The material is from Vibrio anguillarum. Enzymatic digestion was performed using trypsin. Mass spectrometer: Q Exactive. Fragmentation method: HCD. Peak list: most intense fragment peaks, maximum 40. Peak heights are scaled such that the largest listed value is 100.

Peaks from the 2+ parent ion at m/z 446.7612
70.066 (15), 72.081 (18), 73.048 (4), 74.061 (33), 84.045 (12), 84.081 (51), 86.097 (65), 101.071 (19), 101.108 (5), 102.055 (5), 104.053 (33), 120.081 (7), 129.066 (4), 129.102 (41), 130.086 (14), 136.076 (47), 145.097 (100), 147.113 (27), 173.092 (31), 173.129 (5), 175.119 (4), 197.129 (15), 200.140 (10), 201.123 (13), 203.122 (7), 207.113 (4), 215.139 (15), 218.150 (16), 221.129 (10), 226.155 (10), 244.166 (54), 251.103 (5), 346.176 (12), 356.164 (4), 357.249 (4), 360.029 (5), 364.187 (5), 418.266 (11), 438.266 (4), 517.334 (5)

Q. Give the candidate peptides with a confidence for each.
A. TAYSLLPK
ID confidence: very high

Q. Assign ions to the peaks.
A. P immonium (70.066) | a1 (74.061) | K-NH3 immonium (84.081) | L/I immonium (86.097) | K immonium (101.108) | y1-H2O (129.102) | y1-NH3 (130.086) | Y immonium (136.076) | a2 (145.097) | y1 (147.113) | b2 (173.092) | int(SL-CO) (173.129) | int(SL) (201.123) | y2-H2O (226.155) | y2 (244.166) | int(YS) (251.103) | int(YSL-H2O) (346.176) | y3 (357.249) | int(YSL) (364.187)

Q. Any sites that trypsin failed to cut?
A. Zero missed sites.

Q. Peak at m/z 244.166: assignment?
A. m/z 244.166: y2, the last 2 residues (PK), charge 1+.

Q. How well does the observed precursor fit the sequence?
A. Referenced to the computed m/z of 446.7606, the error is +1.4 ppm.